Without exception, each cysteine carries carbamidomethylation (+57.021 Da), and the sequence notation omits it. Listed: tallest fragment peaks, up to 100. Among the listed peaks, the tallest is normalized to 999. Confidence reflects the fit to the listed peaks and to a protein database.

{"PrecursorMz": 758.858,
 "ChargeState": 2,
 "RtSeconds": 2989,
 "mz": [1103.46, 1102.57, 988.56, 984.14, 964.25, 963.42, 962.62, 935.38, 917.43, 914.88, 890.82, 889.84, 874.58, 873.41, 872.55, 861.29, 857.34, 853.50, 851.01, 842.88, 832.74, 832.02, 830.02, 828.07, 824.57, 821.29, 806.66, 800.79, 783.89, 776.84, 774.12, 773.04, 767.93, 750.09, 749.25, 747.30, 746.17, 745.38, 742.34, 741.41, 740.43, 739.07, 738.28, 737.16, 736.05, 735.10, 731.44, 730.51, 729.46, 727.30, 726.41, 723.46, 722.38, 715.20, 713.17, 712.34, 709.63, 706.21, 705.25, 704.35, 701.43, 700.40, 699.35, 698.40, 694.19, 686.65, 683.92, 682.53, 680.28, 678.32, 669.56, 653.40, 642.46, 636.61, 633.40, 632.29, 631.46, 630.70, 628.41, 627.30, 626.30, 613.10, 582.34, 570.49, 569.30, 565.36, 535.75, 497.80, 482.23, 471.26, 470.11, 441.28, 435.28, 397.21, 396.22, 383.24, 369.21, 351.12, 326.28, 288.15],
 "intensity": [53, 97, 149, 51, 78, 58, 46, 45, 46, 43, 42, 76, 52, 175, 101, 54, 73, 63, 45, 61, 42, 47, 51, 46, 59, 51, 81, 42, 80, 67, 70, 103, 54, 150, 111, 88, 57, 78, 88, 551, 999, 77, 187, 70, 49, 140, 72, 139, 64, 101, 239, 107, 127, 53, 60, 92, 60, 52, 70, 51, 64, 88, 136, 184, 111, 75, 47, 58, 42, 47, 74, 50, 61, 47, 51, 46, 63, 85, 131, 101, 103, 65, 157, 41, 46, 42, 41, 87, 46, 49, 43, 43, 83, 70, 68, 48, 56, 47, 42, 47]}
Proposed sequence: EDGLNDFGSFFLR
Estimated confidence: very high, 99%
Next best: -
Modifications: none; Molecular formula: C69H97N17O22
Labelled peaks: y2 288.15 | y3 435.28 | y4 582.34 | y6 726.41 | y7 873.41 | y8 988.56 | y9 1102.57 | b9 935.38 | y4-NH3 565.36 | b4-H2O 397.21 | b6-H2O 626.30 | b9-H2O 917.43 | precursor-H2O++ 750.09 | y6 iso1 727.30 | y7 iso1 874.58 | y9 iso1 1103.46

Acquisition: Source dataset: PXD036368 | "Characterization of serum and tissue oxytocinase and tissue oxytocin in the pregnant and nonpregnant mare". Material from Equus caballus was analysed. The protein sample was treated with trypsin for digestion. Acquisition instrument: Orbitrap Fusion. Low-resolution MS/MS; allow 0.5 m/z on fragment masses.